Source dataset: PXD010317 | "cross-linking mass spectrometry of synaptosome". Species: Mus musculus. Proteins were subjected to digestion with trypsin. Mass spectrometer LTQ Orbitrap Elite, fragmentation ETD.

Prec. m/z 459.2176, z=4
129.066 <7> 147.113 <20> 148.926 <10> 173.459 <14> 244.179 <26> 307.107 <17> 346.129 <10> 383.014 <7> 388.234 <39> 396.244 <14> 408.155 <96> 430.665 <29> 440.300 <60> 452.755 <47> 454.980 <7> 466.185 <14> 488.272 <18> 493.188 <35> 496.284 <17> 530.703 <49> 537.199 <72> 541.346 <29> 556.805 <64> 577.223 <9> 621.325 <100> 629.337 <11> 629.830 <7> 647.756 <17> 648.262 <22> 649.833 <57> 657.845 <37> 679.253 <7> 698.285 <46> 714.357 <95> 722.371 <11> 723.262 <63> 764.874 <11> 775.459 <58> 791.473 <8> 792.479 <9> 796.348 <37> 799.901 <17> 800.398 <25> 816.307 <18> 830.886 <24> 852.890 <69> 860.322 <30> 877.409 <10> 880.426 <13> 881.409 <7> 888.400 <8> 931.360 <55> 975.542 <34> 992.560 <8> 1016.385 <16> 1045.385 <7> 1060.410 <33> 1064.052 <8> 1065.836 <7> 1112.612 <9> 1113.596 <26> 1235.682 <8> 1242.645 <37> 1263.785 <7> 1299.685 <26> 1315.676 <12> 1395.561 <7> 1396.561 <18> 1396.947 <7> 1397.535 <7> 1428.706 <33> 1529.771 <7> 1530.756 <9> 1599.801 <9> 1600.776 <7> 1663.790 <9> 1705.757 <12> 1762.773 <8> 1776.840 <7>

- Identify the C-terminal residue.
  K (lysine).

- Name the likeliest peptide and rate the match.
  EC[Carbamidomethyl]TEGEHAEHPTVPLK
Posterior probability: 0.99

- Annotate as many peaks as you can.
  y1 at 147.113; z2 at 244.179; c2 at 307.107; z7 2+ at 388.234; c3 at 408.155; c7 2+ at 430.665; z4 at 440.300; z8 2+ at 452.755; c8 2+ at 466.185; z9 2+ at 488.272; c9 2+ at 530.703; c4 at 537.199; z5 at 541.346; z10 2+ at 556.805; z11 2+ at 621.325; c11 2+ at 647.756; c11 2+ 13C at 648.262; z12 2+ at 649.833; c12 2+ at 698.285; z13 2+ at 714.357; c6 at 723.262; z14 2+ at 764.874; z7 at 775.459; y7 at 791.473; c14 2+ at 796.348; c15 2+ at 852.890; c7 at 860.322; c8 at 931.360; z9 at 975.542; c9 at 1060.410; z11+H at 1242.645; c12 at 1395.561; z13+H at 1428.706; z14+H at 1529.771